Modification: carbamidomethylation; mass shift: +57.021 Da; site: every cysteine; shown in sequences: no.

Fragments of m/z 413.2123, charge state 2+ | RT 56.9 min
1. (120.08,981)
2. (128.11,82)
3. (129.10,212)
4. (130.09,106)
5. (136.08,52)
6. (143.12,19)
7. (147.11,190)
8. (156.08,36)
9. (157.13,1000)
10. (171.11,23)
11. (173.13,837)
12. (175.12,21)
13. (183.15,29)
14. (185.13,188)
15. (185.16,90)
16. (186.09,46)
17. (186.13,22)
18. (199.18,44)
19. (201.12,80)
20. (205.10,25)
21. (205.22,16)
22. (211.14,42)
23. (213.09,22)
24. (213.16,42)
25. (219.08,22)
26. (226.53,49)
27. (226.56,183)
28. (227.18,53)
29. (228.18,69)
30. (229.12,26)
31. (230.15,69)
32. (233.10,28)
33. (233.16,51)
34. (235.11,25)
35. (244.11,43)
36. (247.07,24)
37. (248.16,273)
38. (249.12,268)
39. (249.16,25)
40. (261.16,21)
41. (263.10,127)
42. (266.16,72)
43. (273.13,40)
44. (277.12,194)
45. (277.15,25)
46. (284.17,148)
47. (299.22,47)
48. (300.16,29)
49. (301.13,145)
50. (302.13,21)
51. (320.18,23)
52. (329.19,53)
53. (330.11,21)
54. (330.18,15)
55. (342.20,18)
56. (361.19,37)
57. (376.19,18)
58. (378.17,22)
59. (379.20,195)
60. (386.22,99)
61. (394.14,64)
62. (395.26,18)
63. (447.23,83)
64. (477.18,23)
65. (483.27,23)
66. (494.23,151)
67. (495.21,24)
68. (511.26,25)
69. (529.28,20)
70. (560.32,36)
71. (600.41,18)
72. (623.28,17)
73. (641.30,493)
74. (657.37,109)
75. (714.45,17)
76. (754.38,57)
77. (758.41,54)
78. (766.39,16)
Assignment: AIFAEM(ox)K
Assignment confidence: good, 95%
Mods: oxidation on M6
Monoisotopic mass: 824.4102 Da
Intensity explained: 46%
Bond coverage: 4 of 6
Source protein: FAD:protein FMN transferase (CBS1_02980, A0ABX5QUM0)
Protein's organism: Fervidobacterium changbaicum
Order taken from the database: A4-M6
Assignments:
ion	m/z
a2+	157.13
Imm-F	120.08
y5+	641.30
y1-H2O+	129.10
y2-NH3+	277.12
y1+	147.11
b2+	185.13
y4+	494.23
y1-NH3+	130.09
y2-CH4SO+	230.15
y6+	754.38
internal IF-CO	233.16
internal IF	261.16
y5-H2O+	623.28

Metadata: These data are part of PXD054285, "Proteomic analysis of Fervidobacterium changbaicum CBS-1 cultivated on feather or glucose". The material is from Fervidobacterium changbaicum. Enzymatic digestion was performed using trypsin. Instrument used: Orbitrap Exploris 480.